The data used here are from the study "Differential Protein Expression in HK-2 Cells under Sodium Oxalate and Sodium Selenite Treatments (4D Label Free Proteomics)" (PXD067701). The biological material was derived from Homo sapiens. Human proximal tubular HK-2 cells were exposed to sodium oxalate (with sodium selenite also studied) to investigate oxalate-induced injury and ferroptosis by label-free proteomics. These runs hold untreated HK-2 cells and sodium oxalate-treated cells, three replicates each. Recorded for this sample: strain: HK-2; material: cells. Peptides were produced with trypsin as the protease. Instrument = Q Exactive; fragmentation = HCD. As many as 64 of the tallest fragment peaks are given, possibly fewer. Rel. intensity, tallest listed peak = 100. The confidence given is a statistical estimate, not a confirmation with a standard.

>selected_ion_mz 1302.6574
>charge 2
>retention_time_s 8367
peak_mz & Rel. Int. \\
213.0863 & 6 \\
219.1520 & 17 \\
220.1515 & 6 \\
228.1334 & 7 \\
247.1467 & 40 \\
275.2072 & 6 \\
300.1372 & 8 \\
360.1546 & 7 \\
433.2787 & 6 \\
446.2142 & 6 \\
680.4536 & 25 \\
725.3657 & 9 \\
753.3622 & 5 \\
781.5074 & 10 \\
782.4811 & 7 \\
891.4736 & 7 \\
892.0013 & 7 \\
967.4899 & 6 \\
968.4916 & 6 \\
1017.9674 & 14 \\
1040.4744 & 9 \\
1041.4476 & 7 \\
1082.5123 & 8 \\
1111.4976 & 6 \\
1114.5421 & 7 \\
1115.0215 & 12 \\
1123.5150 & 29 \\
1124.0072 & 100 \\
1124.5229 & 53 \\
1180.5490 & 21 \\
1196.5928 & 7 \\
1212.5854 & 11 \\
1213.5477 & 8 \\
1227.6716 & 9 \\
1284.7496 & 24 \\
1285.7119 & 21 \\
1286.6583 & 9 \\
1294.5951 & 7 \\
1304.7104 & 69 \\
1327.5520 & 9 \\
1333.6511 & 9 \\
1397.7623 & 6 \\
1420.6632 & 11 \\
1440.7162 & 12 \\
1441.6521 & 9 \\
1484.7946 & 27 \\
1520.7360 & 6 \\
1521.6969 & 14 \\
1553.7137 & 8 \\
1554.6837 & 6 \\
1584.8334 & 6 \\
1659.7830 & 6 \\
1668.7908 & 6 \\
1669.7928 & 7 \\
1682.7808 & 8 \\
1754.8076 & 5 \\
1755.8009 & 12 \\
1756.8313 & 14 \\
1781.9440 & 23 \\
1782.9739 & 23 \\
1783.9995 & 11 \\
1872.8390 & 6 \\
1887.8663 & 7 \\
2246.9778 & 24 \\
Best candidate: FVIPDFMSFTSHIDELYESAKK (0.60)
Neutral mass: 2603.300 Da
Peak annotations: 275.2072 (y2), 433.2787 (y4), 1520.7360 (y13), 247.1467 (b2), 219.1520 (a2)